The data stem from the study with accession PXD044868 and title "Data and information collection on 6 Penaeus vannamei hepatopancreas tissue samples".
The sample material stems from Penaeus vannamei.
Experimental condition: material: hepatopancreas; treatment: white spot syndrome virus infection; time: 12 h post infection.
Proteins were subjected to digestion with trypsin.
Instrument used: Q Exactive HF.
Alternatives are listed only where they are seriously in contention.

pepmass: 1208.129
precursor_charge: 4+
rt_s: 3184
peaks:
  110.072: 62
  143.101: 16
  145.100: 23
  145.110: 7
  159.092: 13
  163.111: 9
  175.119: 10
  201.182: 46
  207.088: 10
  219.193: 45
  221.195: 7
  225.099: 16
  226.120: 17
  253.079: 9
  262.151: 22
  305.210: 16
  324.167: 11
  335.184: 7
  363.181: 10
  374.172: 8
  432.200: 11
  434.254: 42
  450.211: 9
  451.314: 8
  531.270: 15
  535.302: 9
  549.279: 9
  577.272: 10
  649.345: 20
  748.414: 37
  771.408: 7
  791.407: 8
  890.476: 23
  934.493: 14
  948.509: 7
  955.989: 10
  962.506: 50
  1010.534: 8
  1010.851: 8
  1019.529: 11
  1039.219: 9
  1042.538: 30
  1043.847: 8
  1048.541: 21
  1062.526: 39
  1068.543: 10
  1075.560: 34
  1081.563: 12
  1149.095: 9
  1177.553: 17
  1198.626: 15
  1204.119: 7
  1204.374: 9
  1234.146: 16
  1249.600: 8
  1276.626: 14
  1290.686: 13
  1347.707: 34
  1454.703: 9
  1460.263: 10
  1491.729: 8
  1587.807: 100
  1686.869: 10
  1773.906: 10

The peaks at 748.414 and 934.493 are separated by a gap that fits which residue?
The interval measures 186.079 and matches tryptophan (W), residue mass 186.079.

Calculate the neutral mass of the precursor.
Subtract 1.00728 from the m/z and multiply the result by 4: 4828.487 Da.

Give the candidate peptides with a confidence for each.
  (+304.21)-ETNVWEGEQNK(+304.21)PEFVALNPQHSVPTLVDGDVTLWESR (0.99)

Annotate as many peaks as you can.
175.119,y1
262.151,y2
577.272,y4
791.407,y6
890.476,y7
1062.526,y9
1177.553,y10
1276.626,y11
1587.807,y14
1686.869,y15
1773.906,y16
955.989,y17²⁺
1068.543,y19²⁺
434.254,b1
535.302,b2
649.345,b3
748.414,b4
934.493,b5
1249.600,b8
962.506,b11²⁺
1075.560,b13²⁺
1149.095,b14²⁺
1198.626,b15²⁺
1234.146,b16²⁺
1290.686,b17²⁺
1347.707,b18²⁺
1460.263,b20²⁺
1019.529,b21³⁺
1048.541,b22³⁺
1081.563,b23³⁺
374.172,y3-NH3
207.088,HS-H2O internal
225.099,HS internal
226.120,PQ internal
324.167,HSV internal
363.181,PQH internal
450.211,PQHS internal
549.279,PQHSV internal
110.072,immonium H
159.092,immonium W

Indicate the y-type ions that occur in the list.
y1, y2, y4, y6, y7, y9, y10, y11, y14, y15, y16, y17 and y19.

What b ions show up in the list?
b1, b2, b3, b4, b5, b8, b11, b13, b14, b15, b16, b17, b18, b20, b21, b22 and b23.

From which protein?
GST (Mitochondrion) (C7M84_014565, A0A3R7SMK5), residues 84 to 120.

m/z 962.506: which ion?
The peak at m/z 962.506 is the ion b11²⁺, which here means the first 11 residues (ETNVWEGEQNK), charge 2+.